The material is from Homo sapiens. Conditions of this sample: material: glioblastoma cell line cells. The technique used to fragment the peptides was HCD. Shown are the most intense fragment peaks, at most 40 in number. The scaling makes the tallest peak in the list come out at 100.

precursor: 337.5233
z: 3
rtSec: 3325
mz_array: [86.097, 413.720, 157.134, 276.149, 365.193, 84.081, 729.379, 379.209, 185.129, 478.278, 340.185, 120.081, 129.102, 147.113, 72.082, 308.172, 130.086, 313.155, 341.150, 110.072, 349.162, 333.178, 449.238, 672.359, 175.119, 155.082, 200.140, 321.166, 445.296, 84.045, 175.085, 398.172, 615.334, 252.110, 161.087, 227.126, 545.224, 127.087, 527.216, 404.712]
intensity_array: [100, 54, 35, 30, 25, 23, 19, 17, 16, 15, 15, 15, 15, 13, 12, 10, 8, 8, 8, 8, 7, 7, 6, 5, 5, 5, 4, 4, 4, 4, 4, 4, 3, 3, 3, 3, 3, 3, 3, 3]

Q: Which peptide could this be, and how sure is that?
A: LAPGGHVGRF [0.99]

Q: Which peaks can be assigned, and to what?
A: 72.082: V immonium; 86.097: L/I immonium; 110.072: H immonium; 120.081: F immonium; 127.087: PG-CO internal; 155.082: PG internal; 157.134: a(2); 185.129: b(2); 252.110: GGH internal; 276.149: y(8)+++; 308.172: y(5)++; 349.162: PGGH internal; 365.193: y(7)++; 379.209: y(3); 413.720: y(8)++; 449.238: y(9)++; 478.278: y(4); 615.334: y(5); 672.359: y(6); 729.379: y(7)